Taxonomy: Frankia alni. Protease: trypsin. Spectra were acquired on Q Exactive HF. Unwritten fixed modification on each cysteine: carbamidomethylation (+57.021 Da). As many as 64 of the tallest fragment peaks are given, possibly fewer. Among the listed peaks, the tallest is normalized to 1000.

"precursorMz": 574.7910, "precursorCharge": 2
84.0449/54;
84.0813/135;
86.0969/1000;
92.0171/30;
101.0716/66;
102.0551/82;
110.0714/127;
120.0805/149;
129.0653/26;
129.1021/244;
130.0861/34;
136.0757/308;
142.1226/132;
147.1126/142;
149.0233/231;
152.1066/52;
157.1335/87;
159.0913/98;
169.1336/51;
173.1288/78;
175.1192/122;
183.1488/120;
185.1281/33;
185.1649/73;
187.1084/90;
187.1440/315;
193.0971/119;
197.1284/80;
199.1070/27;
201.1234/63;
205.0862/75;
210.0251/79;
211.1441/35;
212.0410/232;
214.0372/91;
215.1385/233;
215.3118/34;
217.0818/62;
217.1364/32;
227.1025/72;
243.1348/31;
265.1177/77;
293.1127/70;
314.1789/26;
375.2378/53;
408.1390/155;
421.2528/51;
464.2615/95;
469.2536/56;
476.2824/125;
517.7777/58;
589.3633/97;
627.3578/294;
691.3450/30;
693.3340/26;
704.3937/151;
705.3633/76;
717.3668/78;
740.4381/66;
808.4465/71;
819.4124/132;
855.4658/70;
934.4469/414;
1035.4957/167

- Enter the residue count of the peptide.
  Length: 10 residues.

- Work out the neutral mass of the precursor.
  From (m/z − 1.00728) × 2 we get 1147.567 Da.

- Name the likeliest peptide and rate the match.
  LTDDDLTSLR
Est. probability: 99%
Other candidates: nothing close

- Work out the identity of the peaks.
  175.1192 [y1+]; 375.2378 [y3+]; 476.2824 [y4+]; 589.3633 [y5+]; 704.3937 [y6+]; 819.4124 [y7+]; 934.4469 [y8+]; 1035.4957 [y9+]; 215.1385 [b2+]; 197.1284 [b2-H2O+]; 187.1440 [a2+]; 86.0969 [immonium L/I]

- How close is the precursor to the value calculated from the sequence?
  The calculated m/z is 574.7933, so the error is -4.0 ppm.

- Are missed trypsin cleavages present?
  Missed sites: 0.

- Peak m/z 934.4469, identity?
  Assignment for m/z 934.4469: y8+, i.e. the last 8 residues (DDDLTSLR), charge 1+.